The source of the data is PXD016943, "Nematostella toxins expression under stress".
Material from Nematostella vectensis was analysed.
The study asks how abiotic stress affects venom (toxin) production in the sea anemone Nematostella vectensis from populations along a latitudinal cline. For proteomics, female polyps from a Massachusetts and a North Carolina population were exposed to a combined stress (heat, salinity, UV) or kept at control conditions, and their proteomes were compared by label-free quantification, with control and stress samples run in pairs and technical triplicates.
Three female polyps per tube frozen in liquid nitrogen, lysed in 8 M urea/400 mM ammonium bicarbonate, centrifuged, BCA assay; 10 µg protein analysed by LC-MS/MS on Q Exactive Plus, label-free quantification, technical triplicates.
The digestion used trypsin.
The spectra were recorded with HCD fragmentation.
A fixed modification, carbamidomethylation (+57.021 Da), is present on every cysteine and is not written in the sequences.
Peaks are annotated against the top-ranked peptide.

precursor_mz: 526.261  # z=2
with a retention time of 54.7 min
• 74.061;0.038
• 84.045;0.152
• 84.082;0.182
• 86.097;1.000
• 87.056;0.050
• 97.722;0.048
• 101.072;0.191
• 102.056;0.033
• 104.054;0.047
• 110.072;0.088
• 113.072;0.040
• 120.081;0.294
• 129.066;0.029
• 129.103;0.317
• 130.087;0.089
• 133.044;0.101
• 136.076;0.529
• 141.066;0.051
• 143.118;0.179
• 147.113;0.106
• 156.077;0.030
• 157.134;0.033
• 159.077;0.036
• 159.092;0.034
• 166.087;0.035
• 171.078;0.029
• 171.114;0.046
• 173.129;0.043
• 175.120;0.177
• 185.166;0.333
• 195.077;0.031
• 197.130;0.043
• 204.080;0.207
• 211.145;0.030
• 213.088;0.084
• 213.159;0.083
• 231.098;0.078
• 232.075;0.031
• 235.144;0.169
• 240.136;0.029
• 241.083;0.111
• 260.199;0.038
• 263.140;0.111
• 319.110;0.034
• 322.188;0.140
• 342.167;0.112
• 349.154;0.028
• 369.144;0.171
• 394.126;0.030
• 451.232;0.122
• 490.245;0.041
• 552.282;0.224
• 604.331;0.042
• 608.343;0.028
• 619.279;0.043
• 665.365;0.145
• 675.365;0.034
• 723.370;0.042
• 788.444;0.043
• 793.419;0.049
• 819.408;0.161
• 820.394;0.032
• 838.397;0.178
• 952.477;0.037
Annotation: [(175.120, "y1 +R"), (322.188, "y2 +F"), (451.232, "y3 +E"), (552.282, "y4 +T"), (665.365, "y5 +L"), (793.419, "y6 +Q"), (241.083, "b2-H2O"), (369.144, "b3-H2O"), (102.056, "a1"), (231.098, "a2"), (74.061, "immonium T"), (84.045, "immonium E-H2O"), (86.097, "immonium L/I"), (101.072, "immonium Q"), (120.081, "immonium F")]
What it could be:
#1 EEQLTEFR [99%]
Modified residues: none | Formula: C45H70N12O17 | Monoisotopic mass: 1050.4982 Da | Protein match: EF-hand domain-containing protein (NEMVEDRAFT_v1g160634, A7RMQ2) | Position in protein: 5-12 | Taxon: Nematostella vectensis | Measured neutral mass: 1050.507 Da | Residues whose order the peaks leave open: none